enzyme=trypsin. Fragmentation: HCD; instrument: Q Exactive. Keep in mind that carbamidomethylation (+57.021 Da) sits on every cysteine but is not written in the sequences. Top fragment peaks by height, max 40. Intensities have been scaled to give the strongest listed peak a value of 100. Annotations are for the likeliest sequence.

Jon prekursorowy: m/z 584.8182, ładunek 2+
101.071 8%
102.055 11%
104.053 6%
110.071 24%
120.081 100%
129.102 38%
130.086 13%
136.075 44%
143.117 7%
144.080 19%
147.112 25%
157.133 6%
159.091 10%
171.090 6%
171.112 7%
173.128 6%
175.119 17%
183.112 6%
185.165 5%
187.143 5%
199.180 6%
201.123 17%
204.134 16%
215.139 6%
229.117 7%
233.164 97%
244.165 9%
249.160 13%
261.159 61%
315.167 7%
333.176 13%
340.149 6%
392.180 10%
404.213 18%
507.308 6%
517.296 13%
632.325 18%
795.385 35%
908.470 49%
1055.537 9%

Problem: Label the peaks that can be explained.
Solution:
102.055  E immonium
120.081  F immonium
129.102  y_1-H2O
130.086  y_1-NH3
136.075  Y immonium
147.112  y_1
201.123  DI-CO internal
204.134  y_2
229.117  DI internal
233.164  a_2
261.159  b_2
315.167  y_3-H2O
333.176  y_3
392.180  LYD internal
404.213  y_4
517.296  y_5
632.325  y_6
795.385  y_7
908.470  y_8
1055.537  y_9

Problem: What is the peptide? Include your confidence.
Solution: LFLYDIAEGK
How sure: 99%
Other possibilities: none found

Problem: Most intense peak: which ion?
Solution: m/z 120.081 represents F immonium, namely the immonium ion of phenylalanine.

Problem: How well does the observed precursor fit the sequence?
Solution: Since the calculated m/z is 584.8161, the error works out to +3.7 ppm.